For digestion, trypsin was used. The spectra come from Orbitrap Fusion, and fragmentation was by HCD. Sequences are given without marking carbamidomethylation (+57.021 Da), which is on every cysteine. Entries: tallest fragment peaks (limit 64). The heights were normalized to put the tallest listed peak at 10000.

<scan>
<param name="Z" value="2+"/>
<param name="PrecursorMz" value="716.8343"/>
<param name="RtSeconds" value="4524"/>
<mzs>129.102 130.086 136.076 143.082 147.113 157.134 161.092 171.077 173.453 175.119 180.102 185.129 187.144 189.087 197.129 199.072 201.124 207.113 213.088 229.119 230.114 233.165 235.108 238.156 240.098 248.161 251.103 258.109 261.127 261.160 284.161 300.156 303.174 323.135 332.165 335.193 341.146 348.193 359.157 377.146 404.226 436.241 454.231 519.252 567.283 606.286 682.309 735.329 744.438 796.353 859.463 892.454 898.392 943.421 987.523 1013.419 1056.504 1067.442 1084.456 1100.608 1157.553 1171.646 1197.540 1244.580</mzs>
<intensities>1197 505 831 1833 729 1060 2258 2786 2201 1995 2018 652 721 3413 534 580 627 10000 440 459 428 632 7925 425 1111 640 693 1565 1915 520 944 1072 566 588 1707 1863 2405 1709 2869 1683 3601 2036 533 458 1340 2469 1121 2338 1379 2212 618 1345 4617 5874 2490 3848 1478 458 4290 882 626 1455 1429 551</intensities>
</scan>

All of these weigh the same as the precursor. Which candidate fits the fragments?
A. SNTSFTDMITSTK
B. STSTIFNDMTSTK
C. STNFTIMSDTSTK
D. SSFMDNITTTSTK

Answer: B
How many b and y ions does each candidate match? 4 for A, 12 for B, 6 for C and 4 for D.

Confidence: confident
Ions assigned: 129.102 [y(1)-18], 130.086 [y(1)-17], 147.113 [y(1)], 161.092 [a(2)], 171.077 [b(2)-18], 189.087 [b(2)], 248.161 [y(2)], 258.109 [b(3)-18], 335.193 [y(3)], 359.157 [b(4)-18], 377.146 [internal FND], 436.241 [y(4)], 567.283 [y(5)], 682.309 [y(6)], 796.353 [y(7)], 943.421 [y(8)], 1056.504 [y(9)], 1157.553 [y(10)], 1244.580 [y(11)]